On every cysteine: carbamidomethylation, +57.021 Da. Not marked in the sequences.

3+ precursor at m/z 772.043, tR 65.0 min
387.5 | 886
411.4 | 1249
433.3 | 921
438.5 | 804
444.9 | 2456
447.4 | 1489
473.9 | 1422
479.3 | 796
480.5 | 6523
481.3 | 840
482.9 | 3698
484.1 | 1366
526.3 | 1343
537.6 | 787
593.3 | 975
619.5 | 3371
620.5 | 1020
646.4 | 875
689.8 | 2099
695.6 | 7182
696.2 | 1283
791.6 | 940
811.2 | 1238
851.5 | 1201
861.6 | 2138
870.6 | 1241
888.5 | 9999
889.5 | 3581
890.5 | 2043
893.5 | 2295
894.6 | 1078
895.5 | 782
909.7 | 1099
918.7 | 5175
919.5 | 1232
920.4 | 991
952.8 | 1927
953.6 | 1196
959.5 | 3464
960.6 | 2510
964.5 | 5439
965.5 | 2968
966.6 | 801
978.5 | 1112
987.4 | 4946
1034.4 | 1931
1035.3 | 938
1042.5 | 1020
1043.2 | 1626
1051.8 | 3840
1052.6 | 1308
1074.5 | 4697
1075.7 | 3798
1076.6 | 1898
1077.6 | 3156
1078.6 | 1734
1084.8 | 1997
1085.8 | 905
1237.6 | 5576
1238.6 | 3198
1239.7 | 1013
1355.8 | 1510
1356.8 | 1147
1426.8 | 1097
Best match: IVEHNTAQAIYDAPQHDYTK 99%
Molecular formula: C102H152N28O34
Theoretical neutral mass: 2313.1026 Da
Intensity explained: 71%
Bonds covered: 14 of 19
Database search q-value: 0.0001
Protein: ABC transporter ATP-binding protein (B9G79_12630, A0A1Z3NA97)
Protein's organism: Bdellovibrio bacteriovorus
Neutral mass: 2313.107 Da
Order not fixed by the main ion series: I1-V2, A7-Q8, P14-H16, Y18-T19
Annotation: 411.4 is y3 | 444.9 is y7 2+ or y11-H2O 3+ | 447.4 is b8 2+ | 479.3 is b4 | 480.5 is y8 2+ | 482.9 is b9 2+ | 526.3 is y4 | 537.6 is y9 2+ | 593.3 is b5 | 619.5 is y10 2+ | 811.2 is y14 2+ | 861.6 is y15 2+ | 888.5 is y7 | 889.5 is y7 iso1 | 893.5 is b8 | 894.6 is b8 iso1 | 918.7 is y16 2+ | 952.8 is b17 2+ | 959.5 is y8 | 960.6 is y8 iso1 | 964.5 is b9 | 965.5 is b9 iso1 | 987.4 is y17 2+ | 1042.5 is y18-H2O 2+ | 1051.8 is y18 2+ | 1074.5 is y9 | 1075.7 is y9 iso1 | 1077.6 is b10 | 1078.6 is b10 iso1 | 1084.8 is b19 2+ | 1237.6 is y10 | 1238.6 is y10 iso1 | 1355.8 is b12 | 1356.8 is b12 iso1 | 1426.8 is b13

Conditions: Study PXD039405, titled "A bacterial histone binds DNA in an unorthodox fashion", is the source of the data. Experimental condition: organism: Bdellovibrio bacteriovorus; material: cells; extract: sucrose gradient top fraction (soluble cytosolic proteins); method: LTQ Orbitrap Velos, CID, 120 min stepped gradient. Digestion of the proteins employed trypsin. MS2 fragmentation method: CID. Fragment masses are of low resolution, good to about 0.5 m/z.